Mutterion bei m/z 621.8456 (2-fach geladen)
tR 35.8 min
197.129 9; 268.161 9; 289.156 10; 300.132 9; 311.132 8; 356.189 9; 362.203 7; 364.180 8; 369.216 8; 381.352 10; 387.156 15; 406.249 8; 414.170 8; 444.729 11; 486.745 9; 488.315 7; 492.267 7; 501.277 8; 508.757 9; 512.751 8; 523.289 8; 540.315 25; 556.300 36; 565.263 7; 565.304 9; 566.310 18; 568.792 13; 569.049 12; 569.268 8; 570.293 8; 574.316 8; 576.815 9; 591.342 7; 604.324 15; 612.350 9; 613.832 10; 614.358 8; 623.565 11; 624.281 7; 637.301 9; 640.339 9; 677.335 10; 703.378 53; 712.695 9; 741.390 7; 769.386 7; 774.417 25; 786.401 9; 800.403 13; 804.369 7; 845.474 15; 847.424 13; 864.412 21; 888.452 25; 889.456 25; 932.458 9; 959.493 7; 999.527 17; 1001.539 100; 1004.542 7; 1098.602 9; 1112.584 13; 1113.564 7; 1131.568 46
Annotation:
| m/z | ion |
|---|---|
| 1001.539 | y9 |
| 703.378 | y6 |
| 556.300 | y10-H2O²⁺ |
| 888.452 | y8 |
| 889.456 | y8 iso1 |
| 540.315 | b5 |
| 774.417 | y7 |
| 1112.584 | y10-NH3 |
| 444.729 | y8²⁺ |
| 300.132 | internal NAN |
| 565.304 | y10²⁺ |
| 523.289 | b5-NH3 |
| 501.277 | y9²⁺ |
| 362.203 | y3 |
| 492.267 | y9-H2O²⁺ |
Leading candidate: IQLNANNITNK (very high)
Matched intensity: 41%; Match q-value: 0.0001

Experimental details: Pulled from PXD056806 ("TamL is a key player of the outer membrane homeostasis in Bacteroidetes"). Taxon: Flavobacterium johnsoniae. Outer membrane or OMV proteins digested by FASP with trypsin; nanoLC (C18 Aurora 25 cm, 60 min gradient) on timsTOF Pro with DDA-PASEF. The sample: medium: CYE medium. Proteins were digested with trypsin. Note that the instrument was timsTOF Pro.